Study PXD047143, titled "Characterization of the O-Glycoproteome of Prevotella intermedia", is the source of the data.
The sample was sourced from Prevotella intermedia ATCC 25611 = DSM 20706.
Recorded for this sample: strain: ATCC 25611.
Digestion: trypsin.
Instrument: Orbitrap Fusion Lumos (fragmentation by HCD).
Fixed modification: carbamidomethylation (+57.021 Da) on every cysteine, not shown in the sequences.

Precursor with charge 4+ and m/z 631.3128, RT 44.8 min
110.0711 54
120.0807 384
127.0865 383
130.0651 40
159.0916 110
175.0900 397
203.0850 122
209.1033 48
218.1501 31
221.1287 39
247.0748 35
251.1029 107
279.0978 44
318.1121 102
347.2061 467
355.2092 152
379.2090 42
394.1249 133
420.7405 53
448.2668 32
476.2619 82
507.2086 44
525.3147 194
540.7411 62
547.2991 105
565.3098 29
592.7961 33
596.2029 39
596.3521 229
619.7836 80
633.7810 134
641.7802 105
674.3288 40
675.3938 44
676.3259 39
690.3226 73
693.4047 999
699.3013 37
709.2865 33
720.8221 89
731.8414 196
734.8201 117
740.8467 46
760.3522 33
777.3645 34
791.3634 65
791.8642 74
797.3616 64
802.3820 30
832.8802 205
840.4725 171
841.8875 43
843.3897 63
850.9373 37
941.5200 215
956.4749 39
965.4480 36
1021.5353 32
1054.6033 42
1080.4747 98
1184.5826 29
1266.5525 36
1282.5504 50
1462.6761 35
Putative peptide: AMDYDIIHAHDWLTFPAGIHAK
Confidence in the match: high, 99%
PTMs: none; Theoretical neutral mass: 2521.2212 Da; Precursor mass error: +0.3 ppm; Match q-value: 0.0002
Ions assigned: 693.4047 -> y7, 347.2061 -> y7 2+, 175.0900 -> a2, 120.0807 -> Imm-F, 596.3521 -> y6, 941.5200 -> y9, 832.8802 -> b14-H2O 2+, 525.3147 -> y5, 840.4725 -> y8, 355.2092 -> y3, 394.1249 -> DYD internal, 203.0850 -> b2, 734.8201 -> b12 2+, 159.0916 -> Imm-W, 251.1029 -> DY-CO internal, 641.7802 -> b11 2+, 547.2991 -> PAGIHA internal, 318.1121 -> b3, 476.2619 -> PAGIH internal, 791.8642 -> b13 2+ iso1, 791.3634 -> b13 2+, 110.0711 -> Imm-H, 420.7405 -> y8 2+, 1282.5504 -> b11, 209.1033 -> HA internal, 507.2086 -> DYDI internal, 279.0978 -> DY internal, 841.8875 -> b14 2+, 379.2090 -> AGIH internal, 1054.6033 -> y10, 596.2029 -> b5, 850.9373 -> y15 2+, 247.0748 -> MD internal, 709.2865 -> b6, 1021.5353 -> y18 2+, 218.1501 -> y2